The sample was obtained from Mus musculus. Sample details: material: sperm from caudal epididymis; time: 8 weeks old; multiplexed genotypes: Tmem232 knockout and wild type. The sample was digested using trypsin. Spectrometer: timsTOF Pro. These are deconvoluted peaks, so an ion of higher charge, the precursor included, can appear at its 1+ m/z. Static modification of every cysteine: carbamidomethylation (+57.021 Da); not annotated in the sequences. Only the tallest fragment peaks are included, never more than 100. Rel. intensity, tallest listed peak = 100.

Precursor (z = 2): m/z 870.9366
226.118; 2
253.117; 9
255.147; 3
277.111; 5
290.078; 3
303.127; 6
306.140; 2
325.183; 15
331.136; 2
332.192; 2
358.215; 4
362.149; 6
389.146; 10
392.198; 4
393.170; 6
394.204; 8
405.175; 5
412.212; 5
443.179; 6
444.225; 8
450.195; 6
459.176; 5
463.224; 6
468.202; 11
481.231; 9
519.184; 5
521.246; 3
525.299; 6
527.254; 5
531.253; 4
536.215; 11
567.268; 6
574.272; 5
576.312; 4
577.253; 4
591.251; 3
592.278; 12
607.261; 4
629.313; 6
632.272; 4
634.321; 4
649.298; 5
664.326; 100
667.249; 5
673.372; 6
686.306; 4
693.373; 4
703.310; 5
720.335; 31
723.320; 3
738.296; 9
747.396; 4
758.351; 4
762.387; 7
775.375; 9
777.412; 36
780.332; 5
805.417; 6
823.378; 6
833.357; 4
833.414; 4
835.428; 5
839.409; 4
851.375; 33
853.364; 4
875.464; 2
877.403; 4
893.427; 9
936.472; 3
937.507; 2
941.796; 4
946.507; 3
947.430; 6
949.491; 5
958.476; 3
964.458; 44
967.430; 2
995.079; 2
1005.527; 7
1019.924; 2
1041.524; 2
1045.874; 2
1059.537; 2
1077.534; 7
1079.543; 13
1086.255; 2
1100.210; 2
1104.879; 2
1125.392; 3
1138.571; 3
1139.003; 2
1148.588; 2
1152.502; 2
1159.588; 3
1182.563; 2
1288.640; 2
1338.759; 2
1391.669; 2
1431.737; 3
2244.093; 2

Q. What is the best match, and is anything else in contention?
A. {"LAMQEFMILPVGASSF": "99%"}

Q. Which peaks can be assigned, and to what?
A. 253.117 is y2, 468.202 is y5, 664.326 is y7, 777.412 is y8, 444.225 is b4, 720.335 is b6, 851.375 is b7, 964.458 is b8, 1077.534 is b9, 450.195 is y5-H2O, 703.310 is b6-NH3, 833.357 is b7-H2O, 947.430 is b8-NH3, 1059.537 is b9-H2O, 823.378 is a7, 303.127 is int. GASS, 325.183 is int. PVGA, 358.215 is int. MIL, 389.146 is int. MQE, 392.198 is int. FMI, 405.175 is int. QEF, 536.215 is int. MQEF

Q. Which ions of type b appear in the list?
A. b4, b6, b7, b8 and b9.